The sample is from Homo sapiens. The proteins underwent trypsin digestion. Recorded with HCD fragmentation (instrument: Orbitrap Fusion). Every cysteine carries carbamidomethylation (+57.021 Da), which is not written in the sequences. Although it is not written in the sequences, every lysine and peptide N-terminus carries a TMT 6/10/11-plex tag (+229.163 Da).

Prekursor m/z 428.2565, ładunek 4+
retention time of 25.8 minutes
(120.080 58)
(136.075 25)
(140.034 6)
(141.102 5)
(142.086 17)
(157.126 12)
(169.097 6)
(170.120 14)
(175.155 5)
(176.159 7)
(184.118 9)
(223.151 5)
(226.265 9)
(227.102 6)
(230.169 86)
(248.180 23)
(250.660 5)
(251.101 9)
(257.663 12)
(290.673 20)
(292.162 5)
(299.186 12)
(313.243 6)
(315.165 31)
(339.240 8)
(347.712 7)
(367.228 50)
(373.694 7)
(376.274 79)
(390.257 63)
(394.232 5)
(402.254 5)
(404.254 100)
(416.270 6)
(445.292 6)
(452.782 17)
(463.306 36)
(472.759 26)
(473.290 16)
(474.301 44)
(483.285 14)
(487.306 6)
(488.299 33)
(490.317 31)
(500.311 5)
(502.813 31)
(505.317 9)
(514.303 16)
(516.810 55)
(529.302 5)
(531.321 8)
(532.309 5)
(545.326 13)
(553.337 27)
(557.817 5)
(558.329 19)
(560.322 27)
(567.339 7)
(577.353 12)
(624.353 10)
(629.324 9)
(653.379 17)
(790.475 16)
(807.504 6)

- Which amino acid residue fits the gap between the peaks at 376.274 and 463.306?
  A residue mass of 87.032, that of serine (S), matches the observed gap of 87.032.

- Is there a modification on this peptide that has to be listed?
  No reportable modification.

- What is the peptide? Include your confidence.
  {"NRPPLPAGTNSK": "99%"}

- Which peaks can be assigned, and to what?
  376.274 [y1], 463.306 [y2], 577.353 [y3], 500.311 [b2], 250.660 [b2(2+)], 299.186 [b3(2+)], 347.712 [b4(2+)], 807.504 [b5], 404.254 [b5(2+)], 452.782 [b6(2+)], 488.299 [b7(2+)], 516.810 [b8(2+)], 567.339 [b9(2+)], 624.353 [b10(2+)], 445.292 [y2-H2O], 223.151 [y2-H2O(2+)], 560.322 [y3-NH3], 483.285 [b2-NH3], 290.673 [b3-NH3(2+)], 790.475 [b5-NH3], 558.329 [b9-H2O(2+)], 230.169 [tag ion]